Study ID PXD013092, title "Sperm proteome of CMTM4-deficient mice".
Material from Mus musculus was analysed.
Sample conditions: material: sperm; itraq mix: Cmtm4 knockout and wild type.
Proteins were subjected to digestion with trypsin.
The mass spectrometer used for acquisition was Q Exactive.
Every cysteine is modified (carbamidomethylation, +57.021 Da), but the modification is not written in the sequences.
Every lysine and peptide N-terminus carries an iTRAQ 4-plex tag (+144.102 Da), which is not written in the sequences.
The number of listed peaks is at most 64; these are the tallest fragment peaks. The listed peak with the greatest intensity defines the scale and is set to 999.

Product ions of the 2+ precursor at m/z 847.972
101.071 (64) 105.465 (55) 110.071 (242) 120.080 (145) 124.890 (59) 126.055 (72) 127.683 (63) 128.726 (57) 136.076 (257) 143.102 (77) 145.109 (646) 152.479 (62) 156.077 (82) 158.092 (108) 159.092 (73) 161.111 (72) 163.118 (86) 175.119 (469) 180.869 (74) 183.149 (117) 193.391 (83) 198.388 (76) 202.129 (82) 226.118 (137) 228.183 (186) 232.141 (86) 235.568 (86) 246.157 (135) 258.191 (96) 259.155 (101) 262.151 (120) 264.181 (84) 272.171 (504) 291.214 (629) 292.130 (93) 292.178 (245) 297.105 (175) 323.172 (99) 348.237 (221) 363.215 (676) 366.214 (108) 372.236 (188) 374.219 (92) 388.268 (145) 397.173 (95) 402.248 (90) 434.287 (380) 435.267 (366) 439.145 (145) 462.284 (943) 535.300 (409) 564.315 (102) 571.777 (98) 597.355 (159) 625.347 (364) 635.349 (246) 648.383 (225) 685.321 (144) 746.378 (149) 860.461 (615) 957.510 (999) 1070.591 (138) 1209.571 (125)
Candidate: FAVYLPPQAESGK, 0.99
Mods: only the fixed ones | Share of listed intensity explained: 58% | Bond coverage: 11 of 12 | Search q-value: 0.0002 | Species: Mus musculus | Measured neutral mass: 1693.929 Da | Residues the ladder does not order: P7-Q8
What each peak is:
101.071 (64)[immonium Q] 105.465 (55)[?] 110.071 (242)[?] 120.080 (145)[immonium F] 124.890 (59)[?] 126.055 (72)[?] 127.683 (63)[?] 128.726 (57)[?] 136.076 (257)[immonium Y] 143.102 (77)[?] 145.109 (646)[tag ion] 152.479 (62)[?] 156.077 (82)[?] 158.092 (108)[?] 159.092 (73)[?] 161.111 (72)[?] 163.118 (86)[?] 175.119 (469)[?] 180.869 (74)[?] 183.149 (117)[?] 193.391 (83)[?] 198.388 (76)[?] 202.129 (82)[?] 226.118 (137)[int. PQ] 228.183 (186)[?] 232.141 (86)[?] 235.568 (86)[?] 246.157 (135)[?] 258.191 (96)[?] 259.155 (101)[?] 262.151 (120)[?] 264.181 (84)[a1] 272.171 (504)[?] 291.214 (629)[y1] 292.130 (93)[?] 292.178 (245)[b1] 297.105 (175)[?] 323.172 (99)[int. PPQ] 348.237 (221)[y2] 363.215 (676)[b2] 366.214 (108)[?] 372.236 (188)[?] 374.219 (92)[?] 388.268 (145)[?] 397.173 (95)[?] 402.248 (90)[?] 434.287 (380)[a3] 435.267 (366)[y3] 439.145 (145)[?] 462.284 (943)[b3] 535.300 (409)[?] 564.315 (102)[y4] 571.777 (98)[?] 597.355 (159)[a4] 625.347 (364)[b4] 635.349 (246)[y5] 648.383 (225)[?] 685.321 (144)[?] 746.378 (149)[y6-NH3] 860.461 (615)[y7] 957.510 (999)[y8] 1070.591 (138)[y9] 1209.571 (125)[?]